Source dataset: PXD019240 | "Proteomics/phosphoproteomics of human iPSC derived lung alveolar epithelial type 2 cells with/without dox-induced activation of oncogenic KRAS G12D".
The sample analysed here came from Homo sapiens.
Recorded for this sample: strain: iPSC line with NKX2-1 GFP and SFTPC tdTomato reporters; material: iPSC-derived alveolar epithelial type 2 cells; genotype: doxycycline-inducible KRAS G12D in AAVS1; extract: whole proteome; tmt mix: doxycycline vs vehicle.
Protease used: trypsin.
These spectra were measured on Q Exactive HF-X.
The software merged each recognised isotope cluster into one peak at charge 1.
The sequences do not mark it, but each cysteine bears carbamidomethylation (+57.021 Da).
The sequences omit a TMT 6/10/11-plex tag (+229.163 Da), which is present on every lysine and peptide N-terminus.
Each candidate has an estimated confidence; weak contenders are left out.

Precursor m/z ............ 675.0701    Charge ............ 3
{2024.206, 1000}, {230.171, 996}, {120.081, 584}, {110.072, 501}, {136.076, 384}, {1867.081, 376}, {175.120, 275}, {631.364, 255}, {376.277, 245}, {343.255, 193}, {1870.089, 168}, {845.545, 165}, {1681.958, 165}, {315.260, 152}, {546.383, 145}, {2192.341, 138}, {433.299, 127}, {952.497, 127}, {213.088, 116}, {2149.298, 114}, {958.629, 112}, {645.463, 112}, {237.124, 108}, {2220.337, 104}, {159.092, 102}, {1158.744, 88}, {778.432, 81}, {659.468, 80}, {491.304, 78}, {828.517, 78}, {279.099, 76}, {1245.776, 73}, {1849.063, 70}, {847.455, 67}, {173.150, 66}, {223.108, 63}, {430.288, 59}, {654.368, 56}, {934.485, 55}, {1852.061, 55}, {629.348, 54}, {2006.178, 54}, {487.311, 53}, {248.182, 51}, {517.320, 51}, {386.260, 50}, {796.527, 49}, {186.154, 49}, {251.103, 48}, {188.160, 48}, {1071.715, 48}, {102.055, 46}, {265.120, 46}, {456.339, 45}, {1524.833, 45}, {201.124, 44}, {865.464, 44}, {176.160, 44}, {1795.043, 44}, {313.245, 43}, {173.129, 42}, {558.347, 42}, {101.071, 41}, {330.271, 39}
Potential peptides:
1. ISSNFSSIIAEKLR - 99%
Modifications: only the fixed ones
Calculated mass: 2022.1879 Da
Intensity explained: 41%
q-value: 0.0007
Precursor neutral mass: 2022.188 Da
Residues whose order the peaks leave open: A10-E11, K12-L13
Identified fragments: 102.055 is immonium E; 120.081 is immonium F; 175.120 is y(1); 230.171 is whole tag; 315.260 is a(1); 343.255 is b(1); 430.288 is b(2); 517.320 is b(3); 558.347 is int AEK; 631.364 is b(4); 645.463 is y(3); 778.432 is b(5); 828.517 is y(5)-NH3; 845.545 is y(5); 847.455 is b(6)-H2O; 865.464 is b(6); 934.485 is b(7)-H2O; 952.497 is b(7); 958.629 is y(6); 1071.715 is y(7); 1158.744 is y(8); 1245.776 is y(9)